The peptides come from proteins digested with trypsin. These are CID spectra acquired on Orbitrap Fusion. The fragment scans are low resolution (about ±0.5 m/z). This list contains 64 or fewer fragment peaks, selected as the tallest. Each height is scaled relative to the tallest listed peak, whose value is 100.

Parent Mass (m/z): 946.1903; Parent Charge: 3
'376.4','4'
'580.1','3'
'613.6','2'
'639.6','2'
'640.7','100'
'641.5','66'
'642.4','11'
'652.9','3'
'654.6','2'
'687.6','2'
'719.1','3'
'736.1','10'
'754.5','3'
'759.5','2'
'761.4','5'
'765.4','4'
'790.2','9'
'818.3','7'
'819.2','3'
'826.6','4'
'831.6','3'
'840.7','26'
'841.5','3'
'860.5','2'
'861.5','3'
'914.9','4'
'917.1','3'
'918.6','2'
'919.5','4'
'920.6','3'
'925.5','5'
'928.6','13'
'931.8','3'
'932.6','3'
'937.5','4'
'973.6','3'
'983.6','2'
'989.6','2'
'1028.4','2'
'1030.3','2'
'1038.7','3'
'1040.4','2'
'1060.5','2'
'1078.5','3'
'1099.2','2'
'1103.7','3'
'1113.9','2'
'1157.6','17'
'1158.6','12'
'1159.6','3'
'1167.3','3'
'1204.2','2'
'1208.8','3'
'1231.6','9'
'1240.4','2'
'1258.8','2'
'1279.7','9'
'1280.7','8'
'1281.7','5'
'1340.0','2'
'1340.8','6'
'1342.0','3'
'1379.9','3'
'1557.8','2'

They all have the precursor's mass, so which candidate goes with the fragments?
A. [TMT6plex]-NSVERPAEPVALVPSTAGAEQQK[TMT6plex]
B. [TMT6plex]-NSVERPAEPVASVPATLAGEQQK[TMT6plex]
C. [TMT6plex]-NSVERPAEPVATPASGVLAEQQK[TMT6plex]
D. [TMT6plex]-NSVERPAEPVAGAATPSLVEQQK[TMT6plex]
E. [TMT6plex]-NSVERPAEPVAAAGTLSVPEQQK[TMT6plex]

Final answer: D, [TMT6plex]-NSVERPAEPVAGAATPSLVEQQK[TMT6plex]. Matched fragment ions of the b and y series: 8 for A, 11 for B, 8 for C, 18 for D and 13 for E.

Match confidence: confident, 99%
Fragment matches: y1 (376.4); b12++ (719.1); b13++ (754.5); y4 (761.4); b14++ (790.2); b15++ (840.7); y5 (860.5); y6 (973.6); b7 (983.6); b19++ (1038.7); y7 (1060.5); y8 (1157.6); y8 isotope (1158.6); b21++ (1167.3); b22++ (1231.6); y9 (1258.8); b11 (1379.9)